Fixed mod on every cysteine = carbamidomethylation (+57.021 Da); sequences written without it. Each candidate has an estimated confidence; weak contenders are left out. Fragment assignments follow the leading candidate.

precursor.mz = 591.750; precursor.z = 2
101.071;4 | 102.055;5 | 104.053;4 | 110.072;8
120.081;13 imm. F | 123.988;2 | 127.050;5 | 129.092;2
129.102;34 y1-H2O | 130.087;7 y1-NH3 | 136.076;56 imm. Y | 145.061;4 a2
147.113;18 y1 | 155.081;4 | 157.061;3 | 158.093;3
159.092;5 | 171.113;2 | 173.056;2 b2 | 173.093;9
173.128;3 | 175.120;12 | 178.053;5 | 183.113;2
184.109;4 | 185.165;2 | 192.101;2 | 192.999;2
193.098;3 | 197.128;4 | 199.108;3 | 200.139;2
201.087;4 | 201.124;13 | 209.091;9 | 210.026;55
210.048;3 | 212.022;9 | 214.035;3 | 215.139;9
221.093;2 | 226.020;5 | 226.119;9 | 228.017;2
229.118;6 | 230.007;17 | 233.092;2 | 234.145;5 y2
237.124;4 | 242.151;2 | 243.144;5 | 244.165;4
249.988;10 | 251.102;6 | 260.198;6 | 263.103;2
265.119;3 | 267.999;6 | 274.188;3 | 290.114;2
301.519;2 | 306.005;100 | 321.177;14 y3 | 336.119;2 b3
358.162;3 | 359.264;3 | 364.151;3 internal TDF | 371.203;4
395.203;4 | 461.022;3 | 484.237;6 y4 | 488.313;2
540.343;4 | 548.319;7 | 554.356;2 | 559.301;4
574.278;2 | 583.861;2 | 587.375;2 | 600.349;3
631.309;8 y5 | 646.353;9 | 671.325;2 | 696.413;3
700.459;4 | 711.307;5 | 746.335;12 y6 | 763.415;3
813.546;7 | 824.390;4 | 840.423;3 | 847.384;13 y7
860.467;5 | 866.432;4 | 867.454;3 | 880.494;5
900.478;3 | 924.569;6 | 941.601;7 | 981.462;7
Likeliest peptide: GDYTDFYSSK - near certain
PTMs: none; Calculated mass: 1181.4877 Da; Cleavages seen: 8 of 9; Specificity: one end was not made by the enzyme; Residues the ladder does not order: G1-D2

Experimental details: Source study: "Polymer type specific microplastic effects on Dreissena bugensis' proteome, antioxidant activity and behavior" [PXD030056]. Sampled organism(s): Dreissena rostriformis bugensis. Recorded for this sample: material: digestive gland. The protease used was trypsin. Spectra were acquired on Q Exactive HF-X.